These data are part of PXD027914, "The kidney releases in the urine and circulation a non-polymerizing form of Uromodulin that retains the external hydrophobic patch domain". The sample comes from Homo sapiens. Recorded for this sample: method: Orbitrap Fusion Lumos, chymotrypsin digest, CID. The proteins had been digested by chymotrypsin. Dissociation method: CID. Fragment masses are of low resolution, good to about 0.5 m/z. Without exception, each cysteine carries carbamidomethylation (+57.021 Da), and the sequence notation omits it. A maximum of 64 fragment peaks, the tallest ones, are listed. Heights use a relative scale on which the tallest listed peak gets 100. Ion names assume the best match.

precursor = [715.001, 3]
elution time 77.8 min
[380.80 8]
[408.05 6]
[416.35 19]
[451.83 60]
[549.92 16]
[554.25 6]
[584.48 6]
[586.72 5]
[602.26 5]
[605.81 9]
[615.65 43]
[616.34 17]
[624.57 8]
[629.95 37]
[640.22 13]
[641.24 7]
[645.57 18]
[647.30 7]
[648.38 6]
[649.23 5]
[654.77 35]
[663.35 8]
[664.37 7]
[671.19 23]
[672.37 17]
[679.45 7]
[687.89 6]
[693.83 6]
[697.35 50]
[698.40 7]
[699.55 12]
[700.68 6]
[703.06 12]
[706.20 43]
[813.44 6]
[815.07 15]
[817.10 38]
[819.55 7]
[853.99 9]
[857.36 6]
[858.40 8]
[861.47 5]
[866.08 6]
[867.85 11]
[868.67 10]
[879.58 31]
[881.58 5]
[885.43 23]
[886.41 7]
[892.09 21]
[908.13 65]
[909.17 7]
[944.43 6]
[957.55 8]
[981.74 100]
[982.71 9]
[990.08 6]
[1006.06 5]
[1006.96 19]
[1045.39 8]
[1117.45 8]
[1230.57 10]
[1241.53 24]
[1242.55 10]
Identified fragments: {"885.43": "y7", "1045.39": "y8 +C", "1241.53": "y10 +PV", "663.35": "b6", "380.80": "b7^2+ +P", "416.35": "b8^2+ +A", "451.83": "b9^2+ +A", "549.92": "b11^2+ +PV", "629.95": "b12^2+ +C", "815.07": "b15^2+ +PCL", "879.58": "b16^2+ +E", "908.13": "b17^2+ +G", "605.81": "b17^3+", "981.74": "b18^2+ +F", "654.77": "b18^3+", "813.44": "b8-H2O", "886.41": "y7 isotope", "1242.55": "y10 isotope"}
Top candidate: RSHAPNPAAPVCPCLEGFY
P(correct): 99%
Other contenders: nothing close
Chemical formula: C94H139N27O27S2; Share of listed intensity explained: 47%; Cleavages seen: 10 of 18; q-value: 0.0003; Protein match: Ephrin type-B receptor 6 (EPHB6, O15197); Location: 337-355; Neutral mass: 2141.981 Da